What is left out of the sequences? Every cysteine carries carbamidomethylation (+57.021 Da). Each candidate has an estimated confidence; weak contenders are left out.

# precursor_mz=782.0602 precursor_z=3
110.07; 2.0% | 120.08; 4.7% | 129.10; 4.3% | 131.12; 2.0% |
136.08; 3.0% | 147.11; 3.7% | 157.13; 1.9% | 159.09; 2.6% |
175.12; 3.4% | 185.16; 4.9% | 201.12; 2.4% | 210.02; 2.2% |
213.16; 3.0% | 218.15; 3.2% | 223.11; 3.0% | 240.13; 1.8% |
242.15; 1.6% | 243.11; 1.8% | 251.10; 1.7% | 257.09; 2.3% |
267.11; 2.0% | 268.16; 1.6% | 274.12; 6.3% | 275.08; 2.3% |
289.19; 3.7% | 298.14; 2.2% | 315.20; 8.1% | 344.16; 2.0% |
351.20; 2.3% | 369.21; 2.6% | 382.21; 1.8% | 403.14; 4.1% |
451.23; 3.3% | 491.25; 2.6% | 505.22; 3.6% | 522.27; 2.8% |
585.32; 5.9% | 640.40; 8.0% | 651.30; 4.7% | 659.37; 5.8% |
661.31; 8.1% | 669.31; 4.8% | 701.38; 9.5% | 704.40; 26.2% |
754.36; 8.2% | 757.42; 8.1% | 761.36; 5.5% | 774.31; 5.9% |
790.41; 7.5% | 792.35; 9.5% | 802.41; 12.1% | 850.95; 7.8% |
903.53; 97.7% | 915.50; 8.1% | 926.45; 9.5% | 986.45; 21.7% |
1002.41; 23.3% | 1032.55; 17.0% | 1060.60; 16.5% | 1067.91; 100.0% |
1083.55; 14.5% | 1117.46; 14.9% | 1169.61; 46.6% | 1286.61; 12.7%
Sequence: ICNQQFAEAIHEPGLTFVAAK 90%
Monoisotopic mass: 2343.1682 Da; Bond coverage: 8 of 20; Precursor neutral mass: 2343.159 Da
Ions assigned: y9 = 903.53, y16++ = 850.95, b2 = 274.12, y11++ = 585.32, F immonium = 120.08, y1-H2O = 129.10, internal-CNQ = 403.14, y1 = 147.11, y3 = 289.19, internal-EAIH = 451.23, y2 = 218.15, internal-PGLT = 369.21, y2-NH3 = 201.12, H immonium = 110.07, y5++ = 268.16, internal-VAA = 242.15

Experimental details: Species of origin: Polytomella sp. SAG 198.80. The sample: strain: SAG 198.80; material: cells; medium: HBP medium with butyrate (1 gC/L); time: exponential growth phase. The peptides come from proteins digested with trypsin. Source instrument: Q Exactive HF.